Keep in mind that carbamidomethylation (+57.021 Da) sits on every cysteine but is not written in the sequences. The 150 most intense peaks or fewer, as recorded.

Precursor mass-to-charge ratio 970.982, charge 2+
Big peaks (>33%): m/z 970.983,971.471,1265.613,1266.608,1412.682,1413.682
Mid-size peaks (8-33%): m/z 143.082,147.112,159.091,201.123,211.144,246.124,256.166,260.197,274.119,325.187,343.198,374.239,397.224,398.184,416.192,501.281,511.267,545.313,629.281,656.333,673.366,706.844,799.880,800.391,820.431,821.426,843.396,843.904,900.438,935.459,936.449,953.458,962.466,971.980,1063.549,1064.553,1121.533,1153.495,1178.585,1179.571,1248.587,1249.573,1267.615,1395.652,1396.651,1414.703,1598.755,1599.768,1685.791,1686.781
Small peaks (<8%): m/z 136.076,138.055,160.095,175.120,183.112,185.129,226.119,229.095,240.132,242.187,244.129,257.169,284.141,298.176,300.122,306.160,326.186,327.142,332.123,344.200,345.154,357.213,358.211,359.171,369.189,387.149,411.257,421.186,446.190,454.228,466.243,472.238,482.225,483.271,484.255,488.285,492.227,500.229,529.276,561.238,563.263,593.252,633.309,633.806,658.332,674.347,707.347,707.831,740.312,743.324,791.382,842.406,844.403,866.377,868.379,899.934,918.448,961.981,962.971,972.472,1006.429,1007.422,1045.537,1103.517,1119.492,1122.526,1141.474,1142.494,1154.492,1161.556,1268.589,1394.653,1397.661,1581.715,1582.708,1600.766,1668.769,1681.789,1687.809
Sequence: AAISWFSDKDFQGNNIK
Estimated confidence: firm
Not ruled out: n/a
Intensity explained: 66% | Bonds covered: 15 of 16 | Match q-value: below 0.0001 | Protein's organism: Dreissena polymorpha | Neutral mass: 1939.949 Da | Residues whose order the peaks leave open: none
Assignments:
y1 147.112
y2 260.197
y3 374.239
y4 488.285
y6 673.366
y7 820.431
y8 935.459
y9 1063.549
y10 1178.585
y11 1265.613
y11²⁺ 633.309
y12 1412.682
y12²⁺ 706.844
y13 1598.755
y13²⁺ 799.880
y14 1685.791
y14²⁺ 843.396
y15²⁺ 899.934
b2 143.082
b3 256.166
b4 343.198
b5 529.276
b10 1121.533
b11 1268.589
b12 1396.651
y2-H2O 242.187
y3-NH3 357.213
y6-NH3 656.333
y9-H2O 1045.537
y10-NH3 1161.556
y11-NH3 1248.587
y12-H2O 1394.653
y12-NH3 1395.652
y13-NH3 1581.715
y14-NH3 1668.769
b4-H2O 325.187
b5-H2O 511.267
b6-H2O 658.332
b10-H2O 1103.517
a5 501.281
p-H2O²⁺ 961.981
p-NH3²⁺ 962.466
p²⁺ 970.983
internal IS-H2O 183.112
internal AI 185.129
internal IS 201.123
internal NN 229.095
internal DK 244.129
internal SW-CO 246.124
internal SW 274.119
internal SWF 421.186
internal SDKD 446.190
W immonium 159.091
W immonium 13C 160.095
b3 13C 257.169
b4 13C 344.200
y11²⁺ 13C 633.806
y12²⁺ 13C 707.347
y14²⁺ 13C 843.904
y14²⁺ 13C2 844.403
p-NH3²⁺ 13C 962.971
y9 13C 1064.553
b10 13C 1122.526
y11 13C 1266.608
y11 13C2 1267.615
b12 13C 1397.661
y12 13C 1413.682
y13-NH3 13C 1582.708
y13 13C 1599.768
y13 13C2 1600.766
y14 13C 1686.781

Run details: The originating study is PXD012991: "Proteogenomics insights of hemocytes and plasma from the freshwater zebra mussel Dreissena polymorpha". The sample derives from Dreissena polymorpha. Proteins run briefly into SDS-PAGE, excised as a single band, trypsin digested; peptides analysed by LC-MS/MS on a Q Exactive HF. Digestion: trypsin.